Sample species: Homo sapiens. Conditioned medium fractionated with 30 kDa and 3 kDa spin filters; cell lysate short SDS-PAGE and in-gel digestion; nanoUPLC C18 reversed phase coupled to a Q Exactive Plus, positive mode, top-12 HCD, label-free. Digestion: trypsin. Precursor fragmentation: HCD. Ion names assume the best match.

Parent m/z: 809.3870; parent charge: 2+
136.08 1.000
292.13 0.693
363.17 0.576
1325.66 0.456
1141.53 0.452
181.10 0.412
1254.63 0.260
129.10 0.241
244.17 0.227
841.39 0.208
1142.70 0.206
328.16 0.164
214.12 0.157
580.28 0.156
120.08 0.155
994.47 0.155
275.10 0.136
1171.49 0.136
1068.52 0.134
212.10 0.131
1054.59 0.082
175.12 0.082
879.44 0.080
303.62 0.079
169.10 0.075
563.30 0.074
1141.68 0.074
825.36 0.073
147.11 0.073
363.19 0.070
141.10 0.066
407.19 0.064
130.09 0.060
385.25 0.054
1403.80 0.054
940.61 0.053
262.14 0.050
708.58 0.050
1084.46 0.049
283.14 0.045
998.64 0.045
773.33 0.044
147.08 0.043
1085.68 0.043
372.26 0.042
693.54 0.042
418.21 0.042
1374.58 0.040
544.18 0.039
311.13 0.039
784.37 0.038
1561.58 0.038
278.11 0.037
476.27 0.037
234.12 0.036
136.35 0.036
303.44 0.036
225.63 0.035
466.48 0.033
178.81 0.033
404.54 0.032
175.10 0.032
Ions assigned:
147.11	y1+ +K
262.14	y2+ +D
363.19	y3+ +T
476.27	y4+ +L
563.30	y5+ +S
879.44	y8+ +NTT
994.47	y9+ +D
1254.63	y11+ +IF
1325.66	y12+ +A
292.13	b2+ +YQ
363.17	b3+ +A
129.10	y1-H2O+
130.09	y1-NH3+
275.10	b2-NH3+
120.08	imm(F)
136.08	imm(Y)
Putative peptide: YQAIFDNTTSLTDK picked at isotope +1 (0.90)
Modifications: none | Monoisotopic mass: 1615.7730 Da | Intensity explained: 50% | Bonds covered: 9 of 13 | Protein: Receptor-interacting serine/threonine-protein kinase 1 (RIPK1, Q13546) | Organism: Homo sapiens | Neutral mass: 1616.759 Da (M+1 peak)